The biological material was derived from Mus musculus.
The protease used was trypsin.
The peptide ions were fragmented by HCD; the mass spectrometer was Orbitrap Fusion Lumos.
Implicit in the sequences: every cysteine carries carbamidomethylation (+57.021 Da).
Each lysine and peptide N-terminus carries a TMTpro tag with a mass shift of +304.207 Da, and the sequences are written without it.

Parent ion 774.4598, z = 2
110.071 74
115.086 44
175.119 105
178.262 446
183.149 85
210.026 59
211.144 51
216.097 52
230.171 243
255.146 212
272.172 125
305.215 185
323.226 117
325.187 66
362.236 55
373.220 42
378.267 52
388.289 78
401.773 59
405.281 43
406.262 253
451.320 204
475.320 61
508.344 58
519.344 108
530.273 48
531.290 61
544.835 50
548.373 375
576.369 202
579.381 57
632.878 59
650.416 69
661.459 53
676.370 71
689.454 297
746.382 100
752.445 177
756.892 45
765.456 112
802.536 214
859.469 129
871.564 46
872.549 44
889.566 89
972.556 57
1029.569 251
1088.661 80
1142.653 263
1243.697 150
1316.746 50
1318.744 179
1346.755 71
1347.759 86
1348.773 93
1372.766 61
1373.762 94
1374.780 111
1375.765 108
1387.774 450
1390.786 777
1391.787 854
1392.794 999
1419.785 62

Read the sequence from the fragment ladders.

Precursor at m/z 774.4598 and 2+, hence neutral mass 1546.905 Da.

y ladder (C-terminus first), start = water + proton (19.018):
y1 175.119: +156.101 = R
y2 272.172: +97.053 = P
y3 373.220: +101.048 = T
y5 531.290: +158.070 = tentatively A + S, or G + T, order unknown
y7 746.382: +215.092 = tentatively N + T, or Q + S, order unknown
y8 859.469: +113.087 = L/I
y9 972.556: +113.087 = L/I
y10 1029.569: +57.013 = G
y11 1142.653: +113.084 = L/I
Whole peptide (MH+) minus the last y ion: 405.26 = T with the terminal +304.21

b ladder as read from the N-terminus, with a proton (1.007) as the base:
b1 406.262: +405.255 = T with the terminal +304.21
b2 519.344: +113.082 = L/I
b3 576.369: +57.025 = G
b4 689.454: +113.085 = L/I
b5 802.536: +113.082 = L/I
b6 889.566: +87.030 = S
b8 1088.661: +199.095 = tentatively A + Q, order unknown

From b 889.566, y 531.290 and the neutral mass: 128.06 = Q
From b 1088.661, y 531.290 and the neutral mass: 71.03 = A
From b 1088.661, y 373.220 and the neutral mass: 87.04 = S

TLGIISQASTPR is the matched peptide, and its calculated mass is 1546.900 Da. The masses do not tell L from I, so that choice is not read from the ladders.

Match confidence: confident
Fragment ions: {"a3": 548.37, "b4": 689.45, "y11": 1142.65, "b1": 406.26, "y10": 1029.57, "b5": 802.54, "y2-NH3": 255.15, "b3": 576.37, "whole tag": 305.22, "y8": 859.47, "y2": 272.17, "precursor-H2O++": 765.46, "b2": 519.34, "y1": 175.12, "y7": 746.38, "b6": 889.57, "b8": 1088.66, "y5": 531.29, "y9": 972.56, "a4": 661.46, "a1": 378.27, "b6-H2O": 871.56, "y3": 373.22}